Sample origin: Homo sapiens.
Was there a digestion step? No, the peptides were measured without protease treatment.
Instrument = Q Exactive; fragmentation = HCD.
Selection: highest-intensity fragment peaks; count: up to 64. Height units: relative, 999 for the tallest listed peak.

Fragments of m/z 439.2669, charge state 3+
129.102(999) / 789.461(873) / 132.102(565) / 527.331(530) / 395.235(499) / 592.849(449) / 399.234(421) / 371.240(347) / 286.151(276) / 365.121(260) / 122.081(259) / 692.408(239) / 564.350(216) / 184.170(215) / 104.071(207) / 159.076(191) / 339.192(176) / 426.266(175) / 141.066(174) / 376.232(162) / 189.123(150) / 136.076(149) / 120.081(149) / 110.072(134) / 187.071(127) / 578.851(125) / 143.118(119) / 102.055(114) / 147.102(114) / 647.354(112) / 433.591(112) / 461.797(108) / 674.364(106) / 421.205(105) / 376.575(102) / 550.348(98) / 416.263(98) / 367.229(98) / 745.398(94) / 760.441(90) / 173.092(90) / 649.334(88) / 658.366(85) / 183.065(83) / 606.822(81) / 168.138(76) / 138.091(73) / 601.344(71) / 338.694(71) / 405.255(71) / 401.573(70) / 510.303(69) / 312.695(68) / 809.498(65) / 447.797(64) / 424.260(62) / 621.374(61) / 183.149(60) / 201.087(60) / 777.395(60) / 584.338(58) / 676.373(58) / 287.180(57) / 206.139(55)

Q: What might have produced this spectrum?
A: RELKPARIYGL
Confidence: 0.99

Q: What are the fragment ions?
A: imm(E) at 102.055, y1 at 132.102, imm(Y) at 136.076, y2 at 189.123, b2 at 286.151, b5++ at 312.695, a3 at 371.240, y7++ at 395.235, b3 at 399.234, b7++ at 426.266, precursor-NH3+++ at 433.591, b4-NH3 at 510.303, b4 at 527.331, b10-NH3++ at 584.338, b10++ at 592.849, internal-PARIY at 601.344, y5 at 621.374, internal-PARIYG at 658.366, y6 at 692.408, y7 at 789.461

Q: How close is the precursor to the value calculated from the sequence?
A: The mass error is +1.3 ppm, as the calculated m/z is 439.2663.

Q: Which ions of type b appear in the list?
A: b2, b3, b4, b5, b7 and b10.

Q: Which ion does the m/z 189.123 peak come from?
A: m/z 189.123 represents y2, namely the last 2 residues (GL), charge 1+.